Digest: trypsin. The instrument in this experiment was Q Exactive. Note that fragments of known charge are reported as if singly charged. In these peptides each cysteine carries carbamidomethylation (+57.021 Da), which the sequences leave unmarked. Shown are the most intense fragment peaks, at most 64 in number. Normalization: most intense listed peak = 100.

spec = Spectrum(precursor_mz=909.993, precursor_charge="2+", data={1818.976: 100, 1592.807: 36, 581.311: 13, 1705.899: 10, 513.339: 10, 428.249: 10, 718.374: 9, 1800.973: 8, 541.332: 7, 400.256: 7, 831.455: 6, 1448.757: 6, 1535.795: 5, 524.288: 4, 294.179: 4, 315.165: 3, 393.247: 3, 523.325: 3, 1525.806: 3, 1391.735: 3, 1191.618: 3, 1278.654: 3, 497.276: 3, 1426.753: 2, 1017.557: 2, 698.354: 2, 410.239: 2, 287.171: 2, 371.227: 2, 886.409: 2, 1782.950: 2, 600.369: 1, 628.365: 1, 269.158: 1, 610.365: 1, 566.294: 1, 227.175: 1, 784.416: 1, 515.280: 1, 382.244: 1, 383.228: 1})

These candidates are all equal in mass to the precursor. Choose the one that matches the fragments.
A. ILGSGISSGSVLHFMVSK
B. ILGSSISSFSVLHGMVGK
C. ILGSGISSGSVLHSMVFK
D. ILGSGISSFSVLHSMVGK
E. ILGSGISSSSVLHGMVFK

Answer: E

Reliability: confident
Explained peaks: y2 = 294.18 | y3 = 393.25 | y4 = 524.29 | y5 = 581.31 | y6 = 718.37 | y7 = 831.46 | y9 = 1017.56 | y11 = 1191.62 | y12 = 1278.65 | y13 = 1391.74 | y14 = 1448.76 | y15 = 1535.80 | y16 = 1592.81 | y17 = 1705.90 | b2 = 227.18 | b4 = 371.23 | b5 = 428.25 | b6 = 541.33 | b7 = 628.37 | b15 = 1426.75 | b16 = 1525.81 | b5-H2O = 410.24 | b6-H2O = 523.33 | b7-H2O = 610.37 | b9-H2O = 784.42 | a5 = 400.26 | a6 = 513.34 | a7 = 600.37 | precursor = 1818.98 | int(LGSG) = 315.17